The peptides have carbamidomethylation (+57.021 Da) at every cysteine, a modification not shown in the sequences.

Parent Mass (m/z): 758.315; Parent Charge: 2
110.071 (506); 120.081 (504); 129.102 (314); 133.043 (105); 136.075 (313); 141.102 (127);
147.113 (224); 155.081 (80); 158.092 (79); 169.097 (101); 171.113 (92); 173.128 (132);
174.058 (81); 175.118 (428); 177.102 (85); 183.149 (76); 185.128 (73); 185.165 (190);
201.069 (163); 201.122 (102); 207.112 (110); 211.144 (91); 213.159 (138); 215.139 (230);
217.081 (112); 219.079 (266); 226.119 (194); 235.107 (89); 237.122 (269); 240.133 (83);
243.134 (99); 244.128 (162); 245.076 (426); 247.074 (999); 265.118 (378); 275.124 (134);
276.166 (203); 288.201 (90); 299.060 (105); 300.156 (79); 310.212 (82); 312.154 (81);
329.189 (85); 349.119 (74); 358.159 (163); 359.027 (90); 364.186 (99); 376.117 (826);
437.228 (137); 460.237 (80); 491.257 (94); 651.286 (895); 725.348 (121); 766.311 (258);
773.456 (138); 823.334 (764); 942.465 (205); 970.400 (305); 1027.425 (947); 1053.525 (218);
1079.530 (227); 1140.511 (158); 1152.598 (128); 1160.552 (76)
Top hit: MDELGFGN[+0.9840]CTNTR 99%
Chemical formula: C60H94N18O24S2 | Monoisotopic mass: 1514.6130 Da | Matched intensity: 56% | Bonds covered: 10 of 12
What each peak is:
247.074 → b2
1027.425 → y9
651.286 → y5
376.117 → b3
823.334 → y7
120.081 → Imm-F
175.118 → y1
245.076 → internal-DE
970.400 → y8
219.079 → a2
766.311 → y6
215.139 → internal-EL-CO
276.166 → y2
358.159 → internal-DEL
1140.511 → y10
217.081 → internal-DE-CO
133.043 → Imm-C(cam)
243.134 → internal-EL
491.257 → y4
171.113 → internal-LG
158.092 → y1-NH3
300.156 → internal-ELG

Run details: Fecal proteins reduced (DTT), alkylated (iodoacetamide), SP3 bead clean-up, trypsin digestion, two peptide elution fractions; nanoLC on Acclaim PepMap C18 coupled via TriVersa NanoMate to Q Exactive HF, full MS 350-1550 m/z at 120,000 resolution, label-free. Experimental condition: organism: human gut metagenome; material: feces. The sample was digested using trypsin. Spectrometer: Q Exactive HF.